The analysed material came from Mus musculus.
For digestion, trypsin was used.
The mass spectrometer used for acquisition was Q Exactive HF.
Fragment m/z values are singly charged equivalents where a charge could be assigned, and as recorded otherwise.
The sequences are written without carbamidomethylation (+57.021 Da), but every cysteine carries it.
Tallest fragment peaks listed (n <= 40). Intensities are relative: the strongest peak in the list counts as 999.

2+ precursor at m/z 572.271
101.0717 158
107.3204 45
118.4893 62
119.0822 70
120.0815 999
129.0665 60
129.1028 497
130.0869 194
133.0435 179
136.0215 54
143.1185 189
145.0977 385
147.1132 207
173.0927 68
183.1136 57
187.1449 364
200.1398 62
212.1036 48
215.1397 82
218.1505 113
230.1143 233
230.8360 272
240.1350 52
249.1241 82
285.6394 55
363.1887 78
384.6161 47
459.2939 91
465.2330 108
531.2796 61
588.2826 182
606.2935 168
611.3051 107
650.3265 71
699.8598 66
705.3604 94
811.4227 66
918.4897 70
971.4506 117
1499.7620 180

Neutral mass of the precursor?
1142.527 Da, which is the difference m/z − 1.00728 multiplied by 2.

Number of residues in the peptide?
10 residues.

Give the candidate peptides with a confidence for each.
TACSLFTSEK
Confidence: almost certain, 99%

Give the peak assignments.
[(147.1132, "y1"), (363.1887, "y3"), (611.3051, "y5"), (811.4227, "y7"), (971.4506, "y8"), (173.0927, "b2"), (129.1028, "y1-H2O"), (130.0869, "y1-NH3"), (145.0977, "a2"), (120.0815, "imm(F)"), (133.0435, "imm(C(cam))")]

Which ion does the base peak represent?
That's imm(F) at m/z 120.0815, in other words the immonium ion of phenylalanine.

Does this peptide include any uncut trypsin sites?
No site was missed.

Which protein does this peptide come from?
Abnormal spindle-like microcephaly-associated protein homolog (Aspm, Q8CJ27), residues 736 to 745.